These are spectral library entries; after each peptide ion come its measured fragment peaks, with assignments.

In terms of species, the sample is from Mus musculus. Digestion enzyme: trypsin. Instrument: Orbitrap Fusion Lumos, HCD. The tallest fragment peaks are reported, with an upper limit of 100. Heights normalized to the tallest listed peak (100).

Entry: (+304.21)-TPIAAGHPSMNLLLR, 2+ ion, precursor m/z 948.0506
104.981	4	?
109.327	3	?
110.071	12	immonium H
120.080	5	?
124.310	4	?
158.616	4	?
169.134	5	?
175.119	29	y1
178.257	78	?
178.267	33	?
183.149	7	?
183.738	5	?
194.629	5	?
198.088	9	?
230.170	23	?
233.180	5	?
267.108	8	?
288.204	7	y2
305.215	15	whole tag
326.172	6	?
362.236	32	?
377.157	10	?
378.267	28	a1
388.250	9	?
406.263	91	b1
451.321	10	?
519.304	13	?
547.298	13	internal PIAAGH
588.404	7	a3
616.397	8	b3
641.327	13	?
687.435	16	b4
691.867	8	?
734.414	7	?
738.391	12	?
748.406	12	?
758.473	8	b5
810.937	7	?
815.496	9	b6
816.502	9	?
846.500	6	?
883.885	6	?
909.530	7	?
939.546	8	?
943.543	37	y8
952.555	16	b7
1081.596	16	?
1137.619	14	y10
1138.622	19	y10 13C
1208.649	13	y11
1209.659	21	?
1279.695	14	y12
1280.696	34	?
1316.714	9	?
1473.828	9	?
1489.834	32	y14
1490.835	100	?
1510.148	7	?
1718.920	12	?
1720.938	9	?
1721.958	11	?
1722.929	8	?
1735.956	34	?
1737.961	29	?
1738.971	36	?
1740.983	35	?
Estimated confidence: firm, 99%

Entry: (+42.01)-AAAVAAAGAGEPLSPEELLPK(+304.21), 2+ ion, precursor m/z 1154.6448
178.257	3	?
178.267	1	?
183.149	2	internal PL-CO
185.092	14	b2
187.072	1	internal GE
199.108	1	internal EP-CO
211.145	1	internal PL
227.103	3	internal EP
228.134	3	a3
230.171	2	?
242.150	2	internal AAV
256.130	46	b3
271.141	1	internal AAAG
298.177	4	internal PLS
305.214	3	whole tag
313.188	2	internal AAVA
314.135	1	internal SPE
327.203	3	a4
355.198	56	b4
356.146	7	internal PEE
388.288	3	?
426.235	61	b5
441.239	1	?
443.178	2	internal SPEE
451.321	8	y1
457.206	1	?
469.230	8	internal PEEL
497.273	42	b6
524.274	1	internal PLSPE
538.251	1	?
547.372	4	?
548.374	100	y2
554.320	2	?
556.262	2	?
568.310	17	b7
582.315	3	internal PEELL
625.331	14	b8
635.307	2	?
653.315	4	internal PLSPEE
661.458	11	y3
669.347	1	?
696.369	3	b9
738.407	2	?
748.387	1	?
766.399	3	?
774.542	3	y4
851.490	2	?
864.428	1	b11-H2O
879.484	3	?
903.588	2	y5
1129.681	7	y7
1216.715	2	y8
1426.850	4	y10
1427.852	4	y10 13C
Estimated confidence: firm, 99%

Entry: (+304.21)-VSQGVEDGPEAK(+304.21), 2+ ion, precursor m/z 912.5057
101.953	4	?
104.159	4	?
104.730	5	?
116.845	5	?
118.284	5	?
136.855	6	?
147.234	6	?
149.057	7	?
149.092	6	?
149.100	9	?
149.110	8	?
149.118	10	?
149.127	23	?
149.136	29	?
149.146	65	?
149.157	42	?
149.166	31	?
149.174	16	?
149.184	9	?
149.193	10	?
149.211	6	?
149.219	7	?
149.228	8	?
149.245	6	?
149.271	6	?
175.120	13	?
178.256	39	?
178.266	25	?
186.511	7	?
190.450	7	?
200.344	7	?
218.013	8	?
228.626	7	?
230.171	43	?
232.178	16	?
238.862	6	?
248.194	8	?
257.038	7	?
295.848	9	?
305.214	41	whole tag
307.046	8	?
323.225	15	?
327.196	9	?
347.256	10	?
348.258	39	?
361.198	57	?
362.202	73	?
366.267	11	?
376.288	32	a1
388.289	10	?
404.283	63	b1
451.321	55	y1
491.316	26	b2
522.358	36	y2
533.895	9	?
601.363	11	b3-H2O
619.376	22	b3
633.322	15	?
641.874	8	?
668.314	9	?
676.396	26	b4
747.470	22	a5
748.454	29	y4
775.466	27	b5
787.480	9	?
804.463	8	?
805.474	100	y5
819.445	10	?
848.458	13	?
852.417	13	?
854.422	13	?
894.431	22	?
904.511	14	b6
920.501	21	y6
1019.533	56	b7
1049.548	23	y7
1076.555	23	b8
1082.080	8	?
1302.655	14	b10
1666.882	16	?
1668.887	12	?
Estimated confidence: firm, 99%

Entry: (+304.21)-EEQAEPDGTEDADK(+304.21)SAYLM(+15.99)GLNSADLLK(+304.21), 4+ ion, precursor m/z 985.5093
102.055	2	immonium E
136.076	6	immonium Y
159.092	2	?
178.255	4	?
178.265	7	?
180.102	4	?
201.087	2	internal AE
202.082	7	internal NS
205.064	5	internal M(+15.99)G
213.087	4	internal PD
230.171	15	?
232.178	3	?
254.151	2	?
256.093	3	internal DGT-H2O
261.127	4	internal LM(+15.99)
270.110	4	internal PDG
274.104	4	internal DGT
290.154	2	?
305.215	16	whole tag
318.149	11	internal LM(+15.99)G
323.226	3	?
346.183	4	?
353.146	5	?
370.137	2	?
371.119	3	?
371.157	3	internal PDGT
381.702	4	?
388.147	5	internal NSAD
388.289	14	?
403.238	3	?
418.299	3	?
432.191	4	internal M(+15.99)GLN
434.257	14	b1
450.318	4	?
451.321	100	y1
482.189	3	?
500.199	3	internal PDGTE
548.337	2	internal DK(+304.21)
563.301	14	b2
563.404	3	?
564.405	69	y2
580.326	3	?
597.217	2	?
608.297	2	?
615.228	7	internal PDGTED
617.303	3	?
619.375	2	internal ADK(+304.21)
651.813	3	?
663.367	4	a3
677.489	24	y3
687.330	2	?
688.398	2	?
691.360	27	b3
706.409	3	internal ADK(+304.21)S
734.404	6	a4
762.397	31	b4
792.516	26	y4
863.445	11	a5
863.555	12	y5
890.436	4	?
891.440	95	b5
928.805	5	?
950.585	11	y6
956.013	3	?
956.511	7	?
1021.515	3	?
1035.554	3	?
1047.611	4	y7-NH3
1049.035	3	?
1049.549	4	?
1062.517	9	b14^2
1064.629	12	y7
1066.621	3	?
1097.019	3	b15-H2O^2
1103.521	14	b7
1106.021	6	?
1106.529	9	?
1127.557	5	?
1132.543	7	b16-H2O^2
1141.554	14	b16^2
1161.555	2	?
1209.084	4	?
1209.585	6	?
1214.082	3	b17-H2O^2
1223.084	11	b17^2
1223.585	19	b17^2 13C
1233.596	2	a9
1234.735	3	y9
1261.595	2	b9
1279.633	4	b18^2
1280.126	8	b18^2 13C
1321.651	3	?
1353.144	2	b19^2
1373.650	3	?
1390.636	2	b10
1391.658	4	?
1505.661	3	b11
1506.669	3	b11 13C
1555.723	2	?
1691.723	4	b13
Estimated confidence: firm, 99%